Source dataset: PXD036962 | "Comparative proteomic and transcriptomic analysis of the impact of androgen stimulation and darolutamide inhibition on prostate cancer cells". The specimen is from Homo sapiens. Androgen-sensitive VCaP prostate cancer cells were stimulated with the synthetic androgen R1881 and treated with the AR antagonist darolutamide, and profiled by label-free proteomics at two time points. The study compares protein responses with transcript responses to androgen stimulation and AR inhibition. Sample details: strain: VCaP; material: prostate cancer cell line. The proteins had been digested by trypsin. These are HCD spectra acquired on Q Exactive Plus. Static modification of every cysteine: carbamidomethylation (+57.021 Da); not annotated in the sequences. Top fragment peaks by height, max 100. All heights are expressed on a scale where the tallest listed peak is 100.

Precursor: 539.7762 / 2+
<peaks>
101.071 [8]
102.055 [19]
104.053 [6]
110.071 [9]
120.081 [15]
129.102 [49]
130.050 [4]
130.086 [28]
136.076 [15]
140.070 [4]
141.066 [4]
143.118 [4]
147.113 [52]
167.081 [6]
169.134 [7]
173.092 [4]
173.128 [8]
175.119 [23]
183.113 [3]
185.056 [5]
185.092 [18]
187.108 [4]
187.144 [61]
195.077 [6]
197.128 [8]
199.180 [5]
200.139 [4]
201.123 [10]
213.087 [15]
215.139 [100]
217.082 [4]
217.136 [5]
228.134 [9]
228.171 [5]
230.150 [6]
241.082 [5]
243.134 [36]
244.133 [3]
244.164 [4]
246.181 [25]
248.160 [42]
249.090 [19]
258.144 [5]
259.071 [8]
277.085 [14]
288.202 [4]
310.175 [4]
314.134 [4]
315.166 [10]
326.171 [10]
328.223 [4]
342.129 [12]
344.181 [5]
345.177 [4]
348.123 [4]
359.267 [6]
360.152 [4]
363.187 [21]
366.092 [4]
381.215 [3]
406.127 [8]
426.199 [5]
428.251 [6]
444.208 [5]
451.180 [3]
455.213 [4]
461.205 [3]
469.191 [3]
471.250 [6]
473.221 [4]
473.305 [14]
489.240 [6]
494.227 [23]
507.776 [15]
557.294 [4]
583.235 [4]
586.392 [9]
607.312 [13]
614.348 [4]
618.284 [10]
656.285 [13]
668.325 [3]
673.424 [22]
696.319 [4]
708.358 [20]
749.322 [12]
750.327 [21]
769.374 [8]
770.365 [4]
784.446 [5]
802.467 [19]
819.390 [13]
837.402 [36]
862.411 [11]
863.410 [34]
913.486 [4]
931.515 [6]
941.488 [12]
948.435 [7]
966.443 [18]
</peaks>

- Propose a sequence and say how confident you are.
  1) M(ox)EESLNIVK (high, 99%)

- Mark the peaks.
  m/z 147.113: y1
m/z 246.181: y2
m/z 359.267: y3
m/z 473.305: y4
m/z 586.392: y5
m/z 673.424: y6
m/z 802.467: y7
m/z 931.515: y8
m/z 277.085: b2
m/z 406.127: b3
m/z 129.102: y1-H2O
m/z 130.086: y1-NH3
m/z 228.171: y2-H2O
m/z 213.087: b2-CH4SO
m/z 259.071: b2-H2O
m/z 342.129: b3-CH4SO
m/z 656.285: b6-CH4SO
m/z 769.374: b7-CH4SO
m/z 249.090: a2
m/z 507.776: parent-CH4SO 2+
m/z 102.055: E immonium
m/z 104.053: M immonium
Probably co-isolated: TLLMENAER/2 at m/z 538.77, with y1 175.119, b2 215.139, b3 328.223, y4 489.240, y5 618.284, y6 749.322, y7 862.411